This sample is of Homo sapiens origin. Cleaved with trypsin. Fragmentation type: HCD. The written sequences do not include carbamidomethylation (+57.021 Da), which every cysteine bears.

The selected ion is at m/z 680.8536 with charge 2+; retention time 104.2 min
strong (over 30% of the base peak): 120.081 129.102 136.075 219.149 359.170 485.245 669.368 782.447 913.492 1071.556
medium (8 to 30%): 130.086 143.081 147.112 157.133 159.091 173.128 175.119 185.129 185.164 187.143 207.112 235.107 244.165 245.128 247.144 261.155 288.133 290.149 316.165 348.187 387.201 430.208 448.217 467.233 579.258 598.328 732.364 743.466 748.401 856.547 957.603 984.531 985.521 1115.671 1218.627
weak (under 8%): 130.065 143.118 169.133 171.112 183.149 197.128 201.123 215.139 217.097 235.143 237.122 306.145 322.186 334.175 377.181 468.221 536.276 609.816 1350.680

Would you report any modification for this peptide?
Yes, the peptide carries carbamylation on the N-terminus.

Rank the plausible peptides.
[+43.0058]-VFSAMLAIHSNK - 99%

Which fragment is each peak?
ion	m/z
immonium F	120.081
y4	485.245
y1-H2O	129.102
y6	669.368
y10	1071.556
y8	913.492
y7	782.447
b3-H2O	359.170
b4-H2O	430.208
y1	147.112
b1	143.081
b2	290.149
y9	984.531
b4	448.217
internal LA-CO	157.133
y3	348.187
y5	598.328
y4-H2O	467.233
internal AML	316.165
y1-NH3	130.086
b5	579.258
internal FSA-H2O	288.133
internal LA	185.129
y11	1218.627
y2	261.155
internal FS	235.107
internal FS-CO	207.112
internal AMLA	387.201
b3	377.181
y11++	609.816
internal FSA	306.145
y4-NH3	468.221
internal FS-H2O	217.097
internal AIH	322.186

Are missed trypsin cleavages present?
No missed cleavages.